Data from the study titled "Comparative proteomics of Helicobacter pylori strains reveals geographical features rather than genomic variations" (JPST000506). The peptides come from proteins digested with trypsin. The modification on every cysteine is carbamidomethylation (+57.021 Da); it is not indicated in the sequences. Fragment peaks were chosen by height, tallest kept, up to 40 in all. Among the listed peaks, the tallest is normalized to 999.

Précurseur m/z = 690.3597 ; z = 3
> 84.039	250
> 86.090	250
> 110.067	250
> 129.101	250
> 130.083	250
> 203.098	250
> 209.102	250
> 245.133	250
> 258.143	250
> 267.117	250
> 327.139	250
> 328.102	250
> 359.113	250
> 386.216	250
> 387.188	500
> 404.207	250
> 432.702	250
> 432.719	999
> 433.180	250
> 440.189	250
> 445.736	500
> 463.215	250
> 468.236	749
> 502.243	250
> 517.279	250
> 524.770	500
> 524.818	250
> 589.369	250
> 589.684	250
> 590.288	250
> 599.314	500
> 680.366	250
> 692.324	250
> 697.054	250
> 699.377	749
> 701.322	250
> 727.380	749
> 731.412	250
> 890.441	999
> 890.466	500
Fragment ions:
y3+ 404.207
y7+ 890.466
y7++ 445.736
b5+ 599.314
b6+ 727.380
b7++ 432.719
b8++ 468.236
b9++ 524.770
y1-H2O+ 129.101
y2-H2O+ 258.143
y3-NH3+ 387.188
y8-H2O++ 502.243
a6+ 699.377
internal HA 209.102
internal LM 245.133
Putative IDs:
- DRVEVQHALMPFELQEK (0.90)
PTMs: none | Elemental formula: C91H145N25O28S | Monoisotopic mass: 2068.0412 Da | Mass error: +7.8 ppm | Bond coverage: 7 of 16 | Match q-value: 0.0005 | Order taken from the database: D1-V5, P11-L14, Q15-K17